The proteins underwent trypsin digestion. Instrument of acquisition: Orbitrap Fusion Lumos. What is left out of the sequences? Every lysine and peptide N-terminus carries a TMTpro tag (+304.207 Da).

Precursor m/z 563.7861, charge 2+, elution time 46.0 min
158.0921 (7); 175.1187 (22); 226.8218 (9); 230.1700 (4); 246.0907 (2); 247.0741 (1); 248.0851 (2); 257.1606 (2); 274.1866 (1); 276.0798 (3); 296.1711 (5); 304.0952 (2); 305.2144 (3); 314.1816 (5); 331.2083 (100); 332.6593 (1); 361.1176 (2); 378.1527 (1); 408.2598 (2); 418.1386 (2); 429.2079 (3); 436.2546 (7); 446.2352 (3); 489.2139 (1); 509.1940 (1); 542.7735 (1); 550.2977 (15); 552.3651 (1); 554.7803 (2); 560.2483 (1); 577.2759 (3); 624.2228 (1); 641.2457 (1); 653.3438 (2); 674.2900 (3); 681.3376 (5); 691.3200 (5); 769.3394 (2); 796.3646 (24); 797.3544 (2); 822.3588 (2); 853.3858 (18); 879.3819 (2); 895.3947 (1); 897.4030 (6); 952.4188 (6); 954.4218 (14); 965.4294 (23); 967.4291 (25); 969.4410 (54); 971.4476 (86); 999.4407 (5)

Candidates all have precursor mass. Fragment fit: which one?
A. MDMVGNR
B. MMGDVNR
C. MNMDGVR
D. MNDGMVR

Candidate C: MNMDGVR.

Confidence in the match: 0.99
Explained peaks: y1-NH3 158.0921, y1 175.1187, int NM 246.0907, int MD 247.0741, y2-NH3 257.1606, y2 274.1866, int MDG 304.0952, whole tag 305.2144, y3-NH3 314.1816, y3 331.2083, int NMD 361.1176, a1 408.2598, int NMDG 418.1386, y4-NH3 429.2079, b1 436.2546, y4 446.2352, b2 550.2977, p-H2O++ 554.7803, y5-NH3 560.2483, y5 577.2759, a3 653.3438, y6-NH3 674.2900, b3 681.3376, y6 691.3200, b4 796.3646, b5 853.3858